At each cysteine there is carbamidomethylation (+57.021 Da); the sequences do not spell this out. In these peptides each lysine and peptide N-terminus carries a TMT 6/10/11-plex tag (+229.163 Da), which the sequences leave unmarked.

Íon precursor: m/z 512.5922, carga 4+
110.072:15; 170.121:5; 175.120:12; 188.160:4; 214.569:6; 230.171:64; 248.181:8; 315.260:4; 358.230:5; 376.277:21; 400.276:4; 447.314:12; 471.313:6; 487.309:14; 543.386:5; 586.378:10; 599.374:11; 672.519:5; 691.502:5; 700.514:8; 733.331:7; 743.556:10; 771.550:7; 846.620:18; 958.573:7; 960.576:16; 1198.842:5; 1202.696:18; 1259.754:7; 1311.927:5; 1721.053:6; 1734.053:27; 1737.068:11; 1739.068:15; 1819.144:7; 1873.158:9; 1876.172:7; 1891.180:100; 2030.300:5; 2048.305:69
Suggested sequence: QLQHLLKPVKR [90%]
Monoisotopic mass: 2046.3398 Da
Error: -0.1 ppm
Intensity explained: 22%
Bond coverage: 7 of 10
Protein's organism: Homo sapiens
Matched peaks:
110.07,imm. H
175.12,y1
230.17,intact tag
358.23,b1
471.31,b2
543.39,y5(2+)
599.37,b3
1198.84,y6
1311.93,y7

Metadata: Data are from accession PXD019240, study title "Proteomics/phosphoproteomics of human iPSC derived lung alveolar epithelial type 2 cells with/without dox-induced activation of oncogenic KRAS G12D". Sample: Homo sapiens. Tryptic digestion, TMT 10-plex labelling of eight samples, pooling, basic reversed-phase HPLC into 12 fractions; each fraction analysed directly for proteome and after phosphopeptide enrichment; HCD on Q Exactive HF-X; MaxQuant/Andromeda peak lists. The sample was digested using trypsin. Which instrument? Q Exactive HF-X. The software merged each recognised isotope cluster into one peak at charge 1.